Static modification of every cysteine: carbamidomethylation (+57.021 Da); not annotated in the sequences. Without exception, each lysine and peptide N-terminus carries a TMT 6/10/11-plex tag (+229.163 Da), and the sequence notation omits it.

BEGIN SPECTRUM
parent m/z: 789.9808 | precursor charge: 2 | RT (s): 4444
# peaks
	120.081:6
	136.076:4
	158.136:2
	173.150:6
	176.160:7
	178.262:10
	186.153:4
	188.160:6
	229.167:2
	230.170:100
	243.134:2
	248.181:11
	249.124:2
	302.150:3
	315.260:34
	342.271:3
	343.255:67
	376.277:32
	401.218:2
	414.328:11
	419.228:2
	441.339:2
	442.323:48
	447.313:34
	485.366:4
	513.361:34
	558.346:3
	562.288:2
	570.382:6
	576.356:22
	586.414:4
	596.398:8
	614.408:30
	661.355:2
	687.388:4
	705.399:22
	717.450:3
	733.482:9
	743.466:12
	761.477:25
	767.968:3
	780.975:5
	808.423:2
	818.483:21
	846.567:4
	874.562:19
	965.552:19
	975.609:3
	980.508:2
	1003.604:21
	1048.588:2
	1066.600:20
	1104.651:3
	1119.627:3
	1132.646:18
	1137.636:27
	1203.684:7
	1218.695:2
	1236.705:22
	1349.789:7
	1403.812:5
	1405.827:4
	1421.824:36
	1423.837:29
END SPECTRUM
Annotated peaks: 376.277 y1; 447.313 y2; 576.356 y3; 705.399 y4; 818.483 y5; 965.552 y6; 1066.600 y7; 1137.636 y8; 1236.705 y9; 343.255 b1; 442.323 b2; 513.361 b3; 614.408 b4; 761.477 b5; 874.562 b6; 1003.604 b7; 1132.646 b8; 1203.684 b9; 558.346 y3-18; 687.388 y4-18; 1048.588 y7-18; 1119.627 y8-18; 1218.695 y9-18; 596.398 b4-18; 743.466 b5-18; 315.260 a1; 414.328 a2; 485.366 a3; 586.414 a4; 733.482 a5; 846.567 a6; 975.609 a7; 1104.651 a8; 780.975 parent-18^2+; 243.134 internal-LE; 249.124 internal-TF; 419.228 internal-VATF; 120.081 Imm-F; 230.170 cleaved tag
Proposed peptide: LVATFLEEAK
Estimated confidence: 99%
Formula: C68[13C]8H125N13[15N]2O20 | Theoretical neutral mass: 1577.9434 Da | Error: +2.3 ppm | Intensity explained: 81% | Backbone bonds with an ion: 9 of 9 | Source protein: Alpha-1-antitrypsin (Serpina1, G3I296) | Location: 145-154 | Species: Cricetulus griseus | Precursor neutral mass: 1577.947 Da | Order not shown by the fragments: none

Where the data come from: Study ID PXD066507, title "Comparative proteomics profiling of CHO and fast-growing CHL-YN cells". Sample organism: Cricetulus griseus. Digested with trypsin. Mass spectrometer: Orbitrap Fusion Lumos. Fragmentation method: HCD.